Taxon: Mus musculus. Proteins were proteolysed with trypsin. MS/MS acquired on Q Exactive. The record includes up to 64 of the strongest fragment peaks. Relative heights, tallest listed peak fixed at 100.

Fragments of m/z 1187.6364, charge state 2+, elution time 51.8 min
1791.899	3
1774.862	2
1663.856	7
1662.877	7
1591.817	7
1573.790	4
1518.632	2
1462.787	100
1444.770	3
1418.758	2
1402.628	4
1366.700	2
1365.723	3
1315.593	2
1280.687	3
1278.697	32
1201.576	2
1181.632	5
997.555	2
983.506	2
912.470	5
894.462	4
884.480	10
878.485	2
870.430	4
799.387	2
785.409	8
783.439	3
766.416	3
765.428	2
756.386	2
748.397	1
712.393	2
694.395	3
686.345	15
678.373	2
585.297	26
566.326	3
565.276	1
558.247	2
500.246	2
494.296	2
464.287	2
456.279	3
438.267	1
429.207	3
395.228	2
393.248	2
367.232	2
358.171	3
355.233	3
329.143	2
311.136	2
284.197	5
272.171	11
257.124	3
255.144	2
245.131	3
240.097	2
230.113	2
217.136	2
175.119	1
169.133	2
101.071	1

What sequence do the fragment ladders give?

The neutral mass of the precursor (m/z 1187.6364, 2+) is 2373.258 Da.

y ladder from the C-terminus, baseline water + proton = 19.018:
y1 175.119: +156.101 = R
y2 272.171: +97.052 = P
y? 585.297: +313.126 = a gap, not read here
y? 686.345: +101.048 = T
y? 785.409: +99.064 = V
y? 884.480: +99.071 = V
y? 997.555: +113.075 = L/I
y? 1181.632: +184.077 = a gap that may be P + S (this step gives no order)
y? 1278.697: +97.065 = P
y? 1365.723: +87.026 = S
y? 1462.787: +97.064 = P
y? 1591.817: +129.030 = E
What is left from the last y ion to MH+: 782.45 = a gap, not read here

The b ladder begins at 1.007 (a proton) and is read from the N-terminus:
b? 284.197: +283.190 = a gap, not read here
b? 355.233: +71.036 = A
b? 456.279: +101.046 = T
b? 712.393: +256.114 = tentatively Q + Q
b? 783.439: +71.046 = A
b? 912.470: +129.031 = E

Result: [283.190 Da]AT[256.114 Da]AEPSP[184.077 Da]LVVT[313.126 Da]PR, incomplete where a mass is shown. Any L could be I.

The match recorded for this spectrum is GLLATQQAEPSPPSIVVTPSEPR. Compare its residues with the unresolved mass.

Gap 283.190 -> GLL (283.190)
Gap 256.114 -> QQ (256.117)
Gap 184.077 -> PS (184.085)
Gap 313.126 -> PSE (313.127)
The whole peptide comes to 2373.254 Da, against 2373.258 measured.

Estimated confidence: high, 99%
Matched peaks: 101.071: Q immonium, 175.119: y1, 230.113: int. TQ, 255.144: y2-17, 257.124: int. QQ, 272.171: y2, 284.197: b3, 311.136: int. QAE-18, 329.143: int. QAE, 355.233: b4, 358.171: int. TQQ, 395.228: int. PPSI, 429.207: int. ATQQ, 438.267: b5-18, 456.279: b5, 494.296: int. PPSIV, 566.326: b6-18, 585.297: y5, 686.345: y6, 694.395: b7-18, 712.393: b7, 765.428: b8-18, 766.416: b8-17, 783.439: b8, 785.409: y7, 884.480: y8, 894.462: b9-18, 912.470: b9, 997.555: y9, 1181.632: y11, 1278.697: y12, 1365.723: y13, 1444.770: y14-18, 1462.787: y14, 1591.817: y15, 1662.877: y16